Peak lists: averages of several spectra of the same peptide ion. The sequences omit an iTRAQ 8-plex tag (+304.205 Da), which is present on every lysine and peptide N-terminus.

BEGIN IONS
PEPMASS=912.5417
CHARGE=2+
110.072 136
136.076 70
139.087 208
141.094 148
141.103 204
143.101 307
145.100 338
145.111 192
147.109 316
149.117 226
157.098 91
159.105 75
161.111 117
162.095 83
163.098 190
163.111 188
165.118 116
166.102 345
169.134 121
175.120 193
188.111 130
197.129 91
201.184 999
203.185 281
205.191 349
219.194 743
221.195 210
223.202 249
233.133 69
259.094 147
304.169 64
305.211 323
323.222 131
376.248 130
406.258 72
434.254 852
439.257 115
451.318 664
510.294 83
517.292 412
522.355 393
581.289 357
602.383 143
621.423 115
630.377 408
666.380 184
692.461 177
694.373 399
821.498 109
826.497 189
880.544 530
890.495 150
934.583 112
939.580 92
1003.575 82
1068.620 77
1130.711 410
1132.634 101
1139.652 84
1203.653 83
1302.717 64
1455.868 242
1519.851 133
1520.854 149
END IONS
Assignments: whole tag (305.211), a1 (406.258), b1 (434.254), internal-PVLE (439.257), y1 (451.318), internal-PVLEA (510.294), b2-CH4SO (517.292), y2 (522.355), b2 (581.289), y3 (621.423), b3-CH4SO (630.377), a3 (666.380), y4 (692.461), b3 (694.373), y5 (821.498), b5-CH4SO (826.497), precursor-CH4SO++ (880.544), b5 (890.495), y6 (934.583), b6-CH4SO (939.580), b6 (1003.575), b7-CH4SO (1068.620), y8 (1130.711), b7 (1132.634), b8-CH4SO (1139.652), b8 (1203.653), b9 (1302.717)
Putative IDs: {"EM(+15.99)LPVLEAVAK": 0.99}
PTMs: oxidation on M2; Explained intensity: 46%; Backbone bonds with an ion: 9 of 10; Source protein: Chaperonin GroEL (groEL, P0A6F5); Location: 232-242; Species: Escherichia coli

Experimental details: This one is from Escherichia coli. Ion dissociation was performed by HCD.